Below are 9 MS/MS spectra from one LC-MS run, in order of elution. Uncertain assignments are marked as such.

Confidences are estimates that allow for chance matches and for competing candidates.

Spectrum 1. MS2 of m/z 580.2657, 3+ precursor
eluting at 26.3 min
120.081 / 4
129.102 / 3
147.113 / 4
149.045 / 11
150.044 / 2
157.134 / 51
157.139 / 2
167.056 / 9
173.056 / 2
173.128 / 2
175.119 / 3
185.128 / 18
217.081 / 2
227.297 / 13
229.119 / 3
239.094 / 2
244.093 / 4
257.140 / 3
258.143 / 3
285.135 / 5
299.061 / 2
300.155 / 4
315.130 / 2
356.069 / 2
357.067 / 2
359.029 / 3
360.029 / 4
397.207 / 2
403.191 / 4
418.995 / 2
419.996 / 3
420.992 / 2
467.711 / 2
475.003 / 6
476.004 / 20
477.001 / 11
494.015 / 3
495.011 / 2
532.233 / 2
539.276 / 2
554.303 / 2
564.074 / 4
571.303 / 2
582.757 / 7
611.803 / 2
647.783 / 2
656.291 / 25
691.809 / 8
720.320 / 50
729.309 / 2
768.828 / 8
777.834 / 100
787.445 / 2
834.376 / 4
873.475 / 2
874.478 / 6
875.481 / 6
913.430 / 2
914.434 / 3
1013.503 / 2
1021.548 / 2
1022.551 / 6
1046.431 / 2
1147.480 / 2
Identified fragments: 175.12 -> y(1), 403.19 -> y(6)^2, 467.71 -> y(7)^2, 532.23 -> y(8)^2, 582.76 -> y(9)^2, 656.29 -> y(10)^2, 691.81 -> y(11)^2, 720.32 -> y(12)^2, 777.83 -> y(13)^2, 834.38 -> y(14)^2, 185.13 -> b(2), 300.16 -> b(3), 1046.43 -> y(8)-NH3, 1147.48 -> y(9)-NH3, 647.78 -> y(10)-NH3^2, 768.83 -> y(13)-H2O^2, 157.13 -> a(2), 173.06 -> int DG, 229.12 -> int LD, 244.09 -> int DGA, 120.08 -> Imm-F
Proposed sequence: ALDGAFTEEN[Deamidated]RAQC[Carbamidomethyl]R - 65% / ALDGAFTEENRAQ[Deamidated]C[Carbamidomethyl]R - 30%
Species: Homo sapiens

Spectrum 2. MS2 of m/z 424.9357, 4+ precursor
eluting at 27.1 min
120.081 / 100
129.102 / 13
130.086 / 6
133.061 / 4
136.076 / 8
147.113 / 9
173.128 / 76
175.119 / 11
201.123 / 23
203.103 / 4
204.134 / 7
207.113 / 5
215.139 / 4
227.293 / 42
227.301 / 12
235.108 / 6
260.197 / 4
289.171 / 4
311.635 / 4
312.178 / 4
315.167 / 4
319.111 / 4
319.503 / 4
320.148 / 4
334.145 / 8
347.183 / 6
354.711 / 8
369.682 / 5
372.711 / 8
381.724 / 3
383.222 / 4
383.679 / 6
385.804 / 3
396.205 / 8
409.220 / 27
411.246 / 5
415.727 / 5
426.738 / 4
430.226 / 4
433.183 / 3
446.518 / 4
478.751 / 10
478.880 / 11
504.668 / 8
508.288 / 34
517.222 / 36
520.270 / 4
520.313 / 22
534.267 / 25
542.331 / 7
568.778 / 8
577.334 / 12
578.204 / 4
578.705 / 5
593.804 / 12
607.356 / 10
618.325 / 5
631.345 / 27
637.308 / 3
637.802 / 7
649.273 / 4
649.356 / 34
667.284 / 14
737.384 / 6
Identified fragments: none made
Proposed sequence: unidentified

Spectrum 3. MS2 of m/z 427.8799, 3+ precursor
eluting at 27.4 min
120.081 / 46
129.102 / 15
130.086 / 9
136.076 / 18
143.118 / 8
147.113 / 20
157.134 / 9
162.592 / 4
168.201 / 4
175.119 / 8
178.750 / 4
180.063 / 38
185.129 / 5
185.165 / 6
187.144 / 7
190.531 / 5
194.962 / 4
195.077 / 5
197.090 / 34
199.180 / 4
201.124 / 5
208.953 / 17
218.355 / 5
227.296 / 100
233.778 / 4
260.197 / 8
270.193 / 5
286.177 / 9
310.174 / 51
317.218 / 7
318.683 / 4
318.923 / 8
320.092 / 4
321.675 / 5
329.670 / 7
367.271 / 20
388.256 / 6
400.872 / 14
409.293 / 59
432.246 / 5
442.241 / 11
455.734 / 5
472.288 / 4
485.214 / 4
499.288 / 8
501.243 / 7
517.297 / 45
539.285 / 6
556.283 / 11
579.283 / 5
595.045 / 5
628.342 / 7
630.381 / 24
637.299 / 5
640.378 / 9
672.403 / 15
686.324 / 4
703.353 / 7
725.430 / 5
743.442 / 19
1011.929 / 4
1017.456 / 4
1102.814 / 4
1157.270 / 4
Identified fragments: 147.11 -> y(1), 260.20 -> y(2), 317.22 -> y(3), 432.25 -> y(4), 579.28 -> y(5), 270.19 -> b(2), 442.24 -> b(4), 556.28 -> b(5), 703.35 -> b(6), 129.10 -> y(1)-H2O, 130.09 -> y(1)-NH3, 686.32 -> b(6)-NH3, 120.08 -> Imm-F
Proposed sequence: RIGN[Deamidated]NFM[Oxidation]DGLK - 95%
Precursor mass error: -0.4 ppm
Bond coverage: 8 of 10
Species: Homo sapiens

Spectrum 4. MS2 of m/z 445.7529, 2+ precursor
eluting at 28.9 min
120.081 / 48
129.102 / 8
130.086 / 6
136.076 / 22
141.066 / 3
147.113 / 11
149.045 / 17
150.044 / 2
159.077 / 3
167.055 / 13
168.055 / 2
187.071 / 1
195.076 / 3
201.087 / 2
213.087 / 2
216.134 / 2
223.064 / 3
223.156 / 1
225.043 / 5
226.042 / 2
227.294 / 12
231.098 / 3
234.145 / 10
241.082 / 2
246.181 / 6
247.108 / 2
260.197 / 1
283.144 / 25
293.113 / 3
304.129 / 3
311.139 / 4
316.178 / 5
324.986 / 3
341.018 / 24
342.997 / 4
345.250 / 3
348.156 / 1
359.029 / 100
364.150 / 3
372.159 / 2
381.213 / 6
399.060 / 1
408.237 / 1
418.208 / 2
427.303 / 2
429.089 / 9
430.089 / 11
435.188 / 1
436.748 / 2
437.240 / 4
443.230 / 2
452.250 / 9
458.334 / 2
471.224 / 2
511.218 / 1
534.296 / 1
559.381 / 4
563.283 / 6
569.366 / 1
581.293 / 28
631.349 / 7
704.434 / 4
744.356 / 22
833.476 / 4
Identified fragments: 147.11 -> y(1), 246.18 -> y(2), 345.25 -> y(3), 458.33 -> y(4), 704.43 -> y(6), 833.48 -> y(7), 187.07 -> b(2), 129.10 -> y(1)-H2O, 130.09 -> y(1)-NH3, 408.24 -> y(7)-H2O^2, 159.08 -> a(2), 436.75 -> parent-H2O^2, 437.24 -> parent-NH3^2, 136.08 -> Imm-Y
Proposed sequence: GEYT[Dehydrated]LVVK - 15% / GE[Dehydrated]YTLVVK - 15%

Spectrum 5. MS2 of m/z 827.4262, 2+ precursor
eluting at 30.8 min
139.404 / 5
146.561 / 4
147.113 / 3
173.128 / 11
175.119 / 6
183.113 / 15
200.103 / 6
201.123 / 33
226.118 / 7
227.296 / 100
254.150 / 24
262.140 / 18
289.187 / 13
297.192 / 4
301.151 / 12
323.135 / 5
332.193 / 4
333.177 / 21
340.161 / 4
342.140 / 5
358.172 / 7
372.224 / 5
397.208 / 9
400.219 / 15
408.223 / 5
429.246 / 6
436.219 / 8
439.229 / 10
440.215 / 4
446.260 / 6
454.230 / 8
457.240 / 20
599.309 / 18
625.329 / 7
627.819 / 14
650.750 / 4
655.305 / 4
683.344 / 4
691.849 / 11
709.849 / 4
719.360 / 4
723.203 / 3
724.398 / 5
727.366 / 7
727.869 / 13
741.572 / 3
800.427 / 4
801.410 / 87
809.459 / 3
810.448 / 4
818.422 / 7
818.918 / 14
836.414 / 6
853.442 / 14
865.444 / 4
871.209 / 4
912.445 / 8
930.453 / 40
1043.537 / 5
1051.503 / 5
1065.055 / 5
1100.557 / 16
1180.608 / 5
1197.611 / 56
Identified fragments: 147.11 -> y(1), 262.14 -> y(2), 333.18 -> y(3), 446.26 -> y(4), 801.41 -> y(8), 930.45 -> y(9), 1043.54 -> y(10), 1100.56 -> y(11), 1197.61 -> y(12), 599.31 -> y(12)^2, 627.82 -> y(13)^2, 691.85 -> y(14)^2, 727.37 -> y(15)^2, 201.12 -> b(2), 400.22 -> b(4), 457.24 -> b(5), 724.40 -> b(8), 853.44 -> b(9), 912.45 -> y(9)-H2O, 183.11 -> b(2)-H2O, 254.15 -> b(3)-H2O, 439.23 -> b(5)-H2O, 440.22 -> b(5)-NH3, 836.41 -> b(9)-NH3, 173.13 -> a(2), 372.22 -> a(4), 429.25 -> a(5), 818.42 -> parent-H2O^2, 818.92 -> parent-NH3^2, 200.10 -> int AQ, 301.15 -> int TAQ, 340.16 -> int QGPG, 358.17 -> int TAQG, 397.21 -> int PGLE, 727.87 -> y(15)^2+i
Proposed sequence: VTAQGPGLEPSGNIAN[Deamidated]K - 99%
Precursor mass error: +0.5 ppm
Bond coverage: 12 of 16
Species: Homo sapiens

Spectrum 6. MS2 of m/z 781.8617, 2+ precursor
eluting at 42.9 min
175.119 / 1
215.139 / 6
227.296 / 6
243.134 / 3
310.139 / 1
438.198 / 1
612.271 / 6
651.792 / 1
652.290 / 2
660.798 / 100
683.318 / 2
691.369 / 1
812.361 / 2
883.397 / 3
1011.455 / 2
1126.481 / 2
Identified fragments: none made
Proposed sequence: no peptide assigned

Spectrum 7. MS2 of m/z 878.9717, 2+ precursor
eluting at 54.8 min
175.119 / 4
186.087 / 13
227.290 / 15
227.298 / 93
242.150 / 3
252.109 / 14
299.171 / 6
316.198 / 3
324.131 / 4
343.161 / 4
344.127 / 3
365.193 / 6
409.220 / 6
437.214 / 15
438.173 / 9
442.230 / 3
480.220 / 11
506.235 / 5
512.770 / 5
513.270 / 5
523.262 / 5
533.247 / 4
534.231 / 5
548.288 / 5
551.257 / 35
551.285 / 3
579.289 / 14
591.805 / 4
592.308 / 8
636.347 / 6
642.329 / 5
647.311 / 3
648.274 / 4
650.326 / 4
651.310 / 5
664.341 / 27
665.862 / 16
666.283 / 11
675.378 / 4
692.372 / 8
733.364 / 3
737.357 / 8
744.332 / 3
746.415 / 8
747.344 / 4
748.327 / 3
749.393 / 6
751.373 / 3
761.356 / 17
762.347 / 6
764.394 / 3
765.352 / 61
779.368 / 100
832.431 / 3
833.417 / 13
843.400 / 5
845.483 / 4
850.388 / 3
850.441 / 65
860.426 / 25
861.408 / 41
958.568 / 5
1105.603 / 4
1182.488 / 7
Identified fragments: 175.12 -> y(1), 675.38 -> y(7), 746.42 -> y(8), 845.48 -> y(9), 958.57 -> y(10), 1105.60 -> y(11), 665.86 -> y(13)^2, 186.09 -> b(2), 299.17 -> b(3), 409.22 -> b(4)-H2O
Proposed sequence: ANIQPQM[Oxidation]LVAGATSIAR - 85%
Precursor mass error: -0.7 ppm
Bond coverage: 9 of 16
Species: Homo sapiens

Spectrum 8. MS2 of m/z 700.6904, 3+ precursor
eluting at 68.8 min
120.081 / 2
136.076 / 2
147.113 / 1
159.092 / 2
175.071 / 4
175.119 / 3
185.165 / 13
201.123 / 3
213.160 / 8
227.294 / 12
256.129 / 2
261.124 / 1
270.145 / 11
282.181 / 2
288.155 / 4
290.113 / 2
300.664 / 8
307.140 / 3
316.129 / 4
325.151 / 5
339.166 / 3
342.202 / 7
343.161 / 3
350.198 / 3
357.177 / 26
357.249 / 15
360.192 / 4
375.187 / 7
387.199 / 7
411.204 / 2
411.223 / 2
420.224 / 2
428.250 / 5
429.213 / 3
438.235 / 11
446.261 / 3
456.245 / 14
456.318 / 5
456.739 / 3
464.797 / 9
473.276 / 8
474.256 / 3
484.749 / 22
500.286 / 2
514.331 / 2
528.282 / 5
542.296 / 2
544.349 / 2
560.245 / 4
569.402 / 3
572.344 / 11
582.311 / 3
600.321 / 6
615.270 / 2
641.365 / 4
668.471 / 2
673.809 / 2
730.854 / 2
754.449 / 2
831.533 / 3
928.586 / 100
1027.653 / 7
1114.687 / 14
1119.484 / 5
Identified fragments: 175.12 -> y(1), 387.20 -> y(3), 600.32 -> y(5), 300.66 -> y(5)^2, 350.20 -> y(6)^2, 484.75 -> y(9)^2, 1119.48 -> y(10), 560.25 -> y(10)^2, 673.81 -> y(12)^2, 213.16 -> b(2), 342.20 -> b(3), 528.28 -> b(4), 641.37 -> b(5), 754.45 -> b(6), 582.31 -> y(5)-H2O, 615.27 -> y(11)-H2O^2, 185.17 -> a(2), 500.29 -> a(4), 411.20 -> int EWI-H2O, 429.21 -> int EWI, 542.30 -> int EWII, 159.09 -> Imm-W
Proposed sequence: LVEWIIVQC[Trioxidation]GPDVGRPDR - 90%
Precursor mass error: +1.1 ppm
Bond coverage: 11 of 17
Species: Homo sapiens

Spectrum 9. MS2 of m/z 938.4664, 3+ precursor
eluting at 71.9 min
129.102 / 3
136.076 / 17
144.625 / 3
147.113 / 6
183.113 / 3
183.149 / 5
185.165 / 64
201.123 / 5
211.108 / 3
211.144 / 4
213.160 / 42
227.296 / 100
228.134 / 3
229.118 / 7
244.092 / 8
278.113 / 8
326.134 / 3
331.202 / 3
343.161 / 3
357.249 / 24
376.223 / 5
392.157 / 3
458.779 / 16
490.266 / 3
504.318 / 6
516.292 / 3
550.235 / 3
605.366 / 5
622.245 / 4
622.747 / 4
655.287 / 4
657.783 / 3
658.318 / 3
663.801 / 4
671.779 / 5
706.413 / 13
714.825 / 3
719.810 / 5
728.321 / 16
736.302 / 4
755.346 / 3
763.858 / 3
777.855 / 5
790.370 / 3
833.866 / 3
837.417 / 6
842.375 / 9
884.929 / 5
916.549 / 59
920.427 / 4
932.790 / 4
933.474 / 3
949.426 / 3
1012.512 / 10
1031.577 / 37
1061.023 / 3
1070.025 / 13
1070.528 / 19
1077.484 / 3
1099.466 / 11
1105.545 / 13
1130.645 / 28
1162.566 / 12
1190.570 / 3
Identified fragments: 147.11 -> y(1), 357.25 -> y(3), 504.32 -> y(4), 605.37 -> y(5), 706.41 -> y(6), 916.55 -> y(8), 458.78 -> y(8)^2, 1031.58 -> y(9), 516.29 -> y(9)^2, 1130.65 -> y(10), 933.47 -> y(16)^2, 1012.51 -> y(18)^2, 1070.03 -> y(19)^2, 1105.55 -> y(20)^2, 1162.57 -> y(21)^2, 213.16 -> b(2), 376.22 -> b(3), 490.27 -> b(4), 790.37 -> b(7), 1077.48 -> b(10), 1190.57 -> b(11), 129.10 -> y(1)-H2O, 1061.02 -> y(19)-H2O^2, 658.32 -> b(6)-NH3, 185.17 -> a(2), 932.79 -> parent-NH3^3, 183.15 -> int PI-CO, 201.12 -> int VE-CO, 211.11 -> int VE-H2O, 211.14 -> int PI, 228.13 -> int IN, 229.12 -> int VE, 244.09 -> int ADG, 278.11 -> int YN, 392.16 -> int YNN, 136.08 -> Imm-Y, 1070.53 -> y(19)^2+i
Proposed sequence: IVYNNADGTEINEVEVDPITTFPLK + a sodium ion in place of a proton (+21.982 Da) (site open) - 90%
Species: Homo sapiens

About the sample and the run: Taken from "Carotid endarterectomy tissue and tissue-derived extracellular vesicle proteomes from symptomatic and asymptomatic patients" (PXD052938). In terms of species, the sample is from Homo sapiens. Peptides were produced with trypsin as the protease. Recorded with HCD fragmentation (instrument: Orbitrap Exploris 480).